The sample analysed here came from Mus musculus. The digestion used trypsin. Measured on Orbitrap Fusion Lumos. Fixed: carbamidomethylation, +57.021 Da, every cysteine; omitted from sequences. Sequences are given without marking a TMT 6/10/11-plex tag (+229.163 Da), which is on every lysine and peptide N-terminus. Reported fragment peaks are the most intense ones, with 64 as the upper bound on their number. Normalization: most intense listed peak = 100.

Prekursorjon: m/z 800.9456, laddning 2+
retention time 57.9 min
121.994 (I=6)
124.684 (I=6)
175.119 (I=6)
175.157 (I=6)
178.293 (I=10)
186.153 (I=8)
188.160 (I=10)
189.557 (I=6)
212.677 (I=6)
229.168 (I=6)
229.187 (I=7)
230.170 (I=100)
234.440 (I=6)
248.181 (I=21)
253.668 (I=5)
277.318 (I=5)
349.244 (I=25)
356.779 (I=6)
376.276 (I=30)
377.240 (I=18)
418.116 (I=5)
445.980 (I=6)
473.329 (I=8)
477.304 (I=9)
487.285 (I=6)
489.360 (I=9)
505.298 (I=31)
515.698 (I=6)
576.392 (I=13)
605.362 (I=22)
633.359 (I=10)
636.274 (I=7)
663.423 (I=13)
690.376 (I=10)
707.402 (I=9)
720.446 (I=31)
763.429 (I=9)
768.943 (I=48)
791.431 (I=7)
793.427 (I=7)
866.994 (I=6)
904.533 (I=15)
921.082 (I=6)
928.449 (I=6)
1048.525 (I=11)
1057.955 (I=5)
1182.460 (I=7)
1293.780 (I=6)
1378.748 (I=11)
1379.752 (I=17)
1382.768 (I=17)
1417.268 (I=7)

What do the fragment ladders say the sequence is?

The neutral mass is 1599.877 Da for the 2+ precursor at m/z 800.9456.

y ladder as read from the C-terminus, with water plus a proton (19.018) as the base:
y1 376.276: +357.258 = K(+229.16)
y2 489.360: +113.084 = L/I
y3 576.392: +87.032 = S
y4 663.423: +87.031 = S
Gap between the last y ion and the whole peptide (MH+): 937.46 = residues left unassigned

b series (read from the N-terminus; start 1.007, a proton):
b1 377.240: +376.233 = F with the terminal +229.16
b2 505.298: +128.058 = Q
b3 633.359: +128.061 = Q
b4 690.376: +57.017 = G
b5 791.431: +101.055 = T

From b 791.431, y 663.423 and the neutral mass: 147.04 = M(+15.99)

The spectrum is assigned to FQQGTM[+15.9949]SSLK, calculated mass 1599.870 Da. Telling L from I takes more than these masses.

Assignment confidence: 99%
What each peak is:
ion	m/z
whole tag	230.170
p-CH4SO^2	768.943
b2	505.298
y1	376.276
a1	349.244
a3	605.362
b1	377.240
y7-CH4SO	904.533
y3	576.392
y4	663.423
b8-CH4SO	1048.525
b3	633.359
b4	690.376
a5	763.429
a2	477.304
y2	489.360
y5-NH3	793.427
b5	791.431
b2-H2O	487.285